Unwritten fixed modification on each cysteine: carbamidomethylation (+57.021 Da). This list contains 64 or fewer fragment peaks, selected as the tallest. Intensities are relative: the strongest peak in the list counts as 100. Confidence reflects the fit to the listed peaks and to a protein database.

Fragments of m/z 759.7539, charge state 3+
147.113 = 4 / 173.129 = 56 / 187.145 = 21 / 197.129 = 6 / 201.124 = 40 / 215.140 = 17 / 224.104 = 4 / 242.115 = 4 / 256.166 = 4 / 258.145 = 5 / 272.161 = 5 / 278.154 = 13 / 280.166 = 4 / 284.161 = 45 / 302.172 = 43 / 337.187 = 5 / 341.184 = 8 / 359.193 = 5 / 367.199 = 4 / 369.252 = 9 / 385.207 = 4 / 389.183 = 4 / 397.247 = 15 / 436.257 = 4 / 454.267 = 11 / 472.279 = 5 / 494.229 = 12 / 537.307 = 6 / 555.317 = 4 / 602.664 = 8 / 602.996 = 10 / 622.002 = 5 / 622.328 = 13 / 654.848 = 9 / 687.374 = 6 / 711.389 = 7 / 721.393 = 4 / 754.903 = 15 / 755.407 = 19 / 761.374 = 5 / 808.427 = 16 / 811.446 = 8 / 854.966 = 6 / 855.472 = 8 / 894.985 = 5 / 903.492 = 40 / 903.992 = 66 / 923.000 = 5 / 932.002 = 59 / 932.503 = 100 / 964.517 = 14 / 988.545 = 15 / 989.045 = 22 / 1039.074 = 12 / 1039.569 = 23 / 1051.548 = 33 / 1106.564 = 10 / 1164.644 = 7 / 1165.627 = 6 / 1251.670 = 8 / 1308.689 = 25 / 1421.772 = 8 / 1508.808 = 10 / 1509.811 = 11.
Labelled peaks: 147.11: y1 +K; 278.15: y2 +M; 494.23: y4 +SE; 622.33: y5 +K; 721.39: y6 +V; 808.43: y7 +S; 964.52: y9 +GV; 1051.55: y10 +S; 1164.64: y11 +I; 1251.67: y12 +S; 1308.69: y13 +G; 654.85: y13++; 1421.77: y14 +L; 711.39: y14++; 1508.81: y15 +S; 754.90: y15++; 811.45: y16++ +L; 854.97: y17++ +S; 903.49: y18++ +P; 932.00: y19++ +G; 988.55: y20++ +L; 1039.07: y21++ +T; 201.12: b2 +SL; 302.17: b3 +T; 472.28: b5 +LG; 389.18: y3-H2O; 894.99: y18-NH3++; 923.00: y19-H2O++; 284.16: b3-H2O; 397.25: b4-H2O; 454.27: b5-H2O; 173.13: a2; 187.15: LT-CO internal; 197.13: LT-H2O internal; 215.14: LT internal; 224.10: GPS-H2O internal; 242.12: GPS internal; 258.15: SLG internal; 272.16: TLG internal; 385.21: PSLS internal; 555.32: PSLSLG internal; 755.41: y15++ isotope; 855.47: y17++ isotope; 903.99: y18++ isotope; 932.50: y19++ isotope; 989.05: y20++ isotope; 1039.57: y21++ isotope; 1509.81: y15 isotope
Matches:
1. SLTLGPSLSLGSISGVSVKSEMK (99%)
PTMs: none | Chemical formula: C98H173N25O34S | Share of listed intensity explained: 90% | Species: Homo sapiens

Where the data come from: Sample species: Homo sapiens. The proteins had been digested by trypsin. The technique used to fragment the peptides was HCD.